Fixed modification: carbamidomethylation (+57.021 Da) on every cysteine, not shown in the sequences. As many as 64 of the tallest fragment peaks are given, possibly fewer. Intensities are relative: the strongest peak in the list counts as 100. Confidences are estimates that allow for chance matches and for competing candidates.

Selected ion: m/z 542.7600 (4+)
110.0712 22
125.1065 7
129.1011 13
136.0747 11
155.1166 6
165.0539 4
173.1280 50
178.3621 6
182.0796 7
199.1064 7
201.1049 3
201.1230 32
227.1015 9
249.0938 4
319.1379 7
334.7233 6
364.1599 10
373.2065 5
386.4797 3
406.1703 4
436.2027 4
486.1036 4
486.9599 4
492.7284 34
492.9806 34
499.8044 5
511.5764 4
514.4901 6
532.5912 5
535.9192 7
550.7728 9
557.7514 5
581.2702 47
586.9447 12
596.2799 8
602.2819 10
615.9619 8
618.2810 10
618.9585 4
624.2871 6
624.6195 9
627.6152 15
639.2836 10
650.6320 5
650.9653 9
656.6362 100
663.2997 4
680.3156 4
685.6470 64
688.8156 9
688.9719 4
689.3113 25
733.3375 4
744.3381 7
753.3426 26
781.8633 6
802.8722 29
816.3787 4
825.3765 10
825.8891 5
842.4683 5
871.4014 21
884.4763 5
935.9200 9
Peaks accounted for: Imm-H at 110.0712, Imm-Y at 136.0747, a2 at 173.1280, y1 at 182.0796, int. PE-CO at 199.1064, b2 at 201.1230, int. PE at 227.1015, y2 at 319.1379, int. PEH at 364.1599, y3 at 406.1703, y16⁴⁺ at 492.7284, y16⁴⁺ isotope at 492.9806, y9²⁺ at 557.7514, y14³⁺ at 581.2702, y15³⁺ at 624.2871, y15³⁺ isotope at 624.6195, y10²⁺ at 639.2836, y16³⁺ at 656.6362, y17³⁺ at 685.6470, y11²⁺ at 688.8156, y12-H2O²⁺ at 744.3381, y12²⁺ at 753.3426, y13²⁺ at 802.8722, y14²⁺ at 871.4014, y15²⁺ at 935.9200
Potential peptides:
#1 LSPEHVEVYERTHGQSHY: 0.99
Intensity explained: 68%
Backbone bonds with an ion: 12 of 17
Protein match: Protamine-2 (PRM2, P04554)
Residues: 36-53
Organism: Homo sapiens
Measured neutral mass: 2167.011 Da
Order not fixed by the main ion series: E10-Q15

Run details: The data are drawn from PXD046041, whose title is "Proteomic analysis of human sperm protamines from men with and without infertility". The biological source of the sample is Homo sapiens. The sample: material: sperm; extract: acid-extracted protamines, gel bands of protamine 1 and 2. Cleaved with chymotrypsin. Mass spectrometer used: Orbitrap Fusion Lumos.